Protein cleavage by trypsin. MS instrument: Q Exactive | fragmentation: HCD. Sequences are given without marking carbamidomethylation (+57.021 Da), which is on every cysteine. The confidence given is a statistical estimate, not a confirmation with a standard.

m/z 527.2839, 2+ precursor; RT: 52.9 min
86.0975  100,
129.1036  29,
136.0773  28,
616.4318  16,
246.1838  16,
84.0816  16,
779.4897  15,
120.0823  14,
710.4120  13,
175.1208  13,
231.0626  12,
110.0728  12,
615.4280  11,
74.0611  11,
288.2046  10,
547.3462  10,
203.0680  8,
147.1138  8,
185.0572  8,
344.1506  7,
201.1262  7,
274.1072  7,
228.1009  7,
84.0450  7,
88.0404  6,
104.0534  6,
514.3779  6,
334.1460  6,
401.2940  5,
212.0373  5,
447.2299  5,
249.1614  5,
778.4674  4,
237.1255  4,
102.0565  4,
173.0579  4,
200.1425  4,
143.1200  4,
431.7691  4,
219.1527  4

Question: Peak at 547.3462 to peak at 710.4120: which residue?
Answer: The residue matching the gap of 163.0658 is tyrosine (Y), residue mass 163.0633.

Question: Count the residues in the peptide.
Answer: It contains 9 residues.

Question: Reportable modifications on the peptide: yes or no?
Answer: Negative.

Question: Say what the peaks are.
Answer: 74.0611: immonium T | 84.0816: immonium K-NH3 | 86.0975: immonium L/I | 88.0404: a1 | 136.0773: immonium Y | 203.0680: a2 | 231.0626: b2 | 246.1838: y2 | 344.1506: b3 | 547.3462: y5 | 710.4120: y6

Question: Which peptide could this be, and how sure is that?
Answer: DDLYSTIKV
Estimated probability: 98%

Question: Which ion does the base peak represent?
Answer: That's immonium L/I at m/z 86.0975, in other words the immonium ion of leucine or isoleucine.

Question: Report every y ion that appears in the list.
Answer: y2, y5 and y6.

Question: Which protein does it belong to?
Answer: Long-chain-fatty-acid--CoA ligase 1 (ACSL1, P33121), residues 690 to 698.

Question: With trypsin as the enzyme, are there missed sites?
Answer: n = 1; after K8.